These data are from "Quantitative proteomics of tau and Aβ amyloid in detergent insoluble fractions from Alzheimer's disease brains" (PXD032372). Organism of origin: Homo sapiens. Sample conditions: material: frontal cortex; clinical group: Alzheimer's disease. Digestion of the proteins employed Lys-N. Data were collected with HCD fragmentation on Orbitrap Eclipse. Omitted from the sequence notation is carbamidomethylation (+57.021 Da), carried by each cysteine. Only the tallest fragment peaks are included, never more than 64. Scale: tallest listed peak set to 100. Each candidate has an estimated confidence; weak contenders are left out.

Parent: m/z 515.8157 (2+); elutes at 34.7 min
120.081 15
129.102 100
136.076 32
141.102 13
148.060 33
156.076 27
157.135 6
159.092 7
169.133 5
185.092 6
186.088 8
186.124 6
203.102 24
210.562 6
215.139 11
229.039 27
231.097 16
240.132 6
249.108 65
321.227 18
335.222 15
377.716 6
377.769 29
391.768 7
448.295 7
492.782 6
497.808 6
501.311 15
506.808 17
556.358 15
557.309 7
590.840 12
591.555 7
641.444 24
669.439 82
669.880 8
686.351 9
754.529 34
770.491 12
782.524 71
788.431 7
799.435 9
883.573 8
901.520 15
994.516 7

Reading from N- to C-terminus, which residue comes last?
Glutamate (E)

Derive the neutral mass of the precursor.
Take the m/z, subtract 1.00728, multiply what remains by 2, and you get 1029.617 Da.

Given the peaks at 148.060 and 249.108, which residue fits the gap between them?
Observed 101.048, residue mass 101.048, matched to threonine (T).

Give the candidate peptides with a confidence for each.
{"KRTVALLTE": "99%"}

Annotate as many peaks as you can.
| m/z | ion |
|---|---|
| 148.060 | y1 |
| 231.097 | y2-H2O |
| 249.108 | y2 |
| 335.222 | b6²⁺ |
| 391.768 | b7²⁺ |
| 506.808 | prec-H2O²⁺ |
| 556.358 | b5 |
| 641.444 | a6 |
| 669.439 | b6 |
| 754.529 | a7 |
| 782.524 | b7 |
| 883.573 | b8 |

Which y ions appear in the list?
y1 and y2.

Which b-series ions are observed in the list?
b5, b6, b7 and b8.

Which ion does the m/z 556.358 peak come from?
m/z 556.358 corresponds to b5, i.e. the first 5 residues (KRTVA), charge 1+.